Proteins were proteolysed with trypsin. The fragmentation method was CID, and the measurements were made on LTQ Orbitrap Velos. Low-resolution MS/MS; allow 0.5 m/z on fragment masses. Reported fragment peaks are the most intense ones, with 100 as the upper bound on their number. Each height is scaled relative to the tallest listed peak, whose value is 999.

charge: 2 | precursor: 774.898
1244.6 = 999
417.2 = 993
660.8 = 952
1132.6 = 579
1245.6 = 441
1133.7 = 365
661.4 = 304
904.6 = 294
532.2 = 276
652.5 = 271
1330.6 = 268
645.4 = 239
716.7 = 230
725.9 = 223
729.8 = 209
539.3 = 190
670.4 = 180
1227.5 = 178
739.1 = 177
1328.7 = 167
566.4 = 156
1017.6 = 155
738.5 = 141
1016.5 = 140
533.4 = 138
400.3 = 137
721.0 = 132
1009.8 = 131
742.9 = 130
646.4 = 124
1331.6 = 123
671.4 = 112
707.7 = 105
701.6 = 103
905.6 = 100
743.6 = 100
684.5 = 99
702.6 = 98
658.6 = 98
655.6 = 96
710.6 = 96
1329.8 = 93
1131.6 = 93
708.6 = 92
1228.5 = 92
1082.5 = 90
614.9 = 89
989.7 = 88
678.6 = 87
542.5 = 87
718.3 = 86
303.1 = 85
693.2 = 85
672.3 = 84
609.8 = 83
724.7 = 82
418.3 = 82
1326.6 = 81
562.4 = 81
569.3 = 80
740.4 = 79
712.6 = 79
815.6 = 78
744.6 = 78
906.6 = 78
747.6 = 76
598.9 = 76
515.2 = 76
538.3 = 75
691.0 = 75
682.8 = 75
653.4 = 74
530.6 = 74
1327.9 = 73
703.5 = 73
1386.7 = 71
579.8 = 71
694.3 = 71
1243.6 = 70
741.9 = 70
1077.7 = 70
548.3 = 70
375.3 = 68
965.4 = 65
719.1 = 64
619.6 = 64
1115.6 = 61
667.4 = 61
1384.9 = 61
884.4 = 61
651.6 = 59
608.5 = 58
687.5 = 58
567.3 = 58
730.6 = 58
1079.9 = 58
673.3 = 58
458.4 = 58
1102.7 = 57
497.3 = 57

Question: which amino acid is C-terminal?
R, arginine.

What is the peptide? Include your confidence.
[Acetyl]-ADNEK[iTRAQ8plex]LDNQR
Conf.: very strong

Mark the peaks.
303.1	y2
417.2	y3
418.3	y3 M+1
515.2	y4-17
532.2	y4
645.4	y5
646.4	y5 M+1
660.8	y8^2
904.6	b5
905.6	b5 M+1
1017.6	b6
1077.7	y6
1115.6	b7-17
1132.6	b7
1133.7	b7 M+1

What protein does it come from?
Karyopherin subunit alpha 4 (Kpna4, F7FQB8, Rattus norvegicus), residues 102 to 111.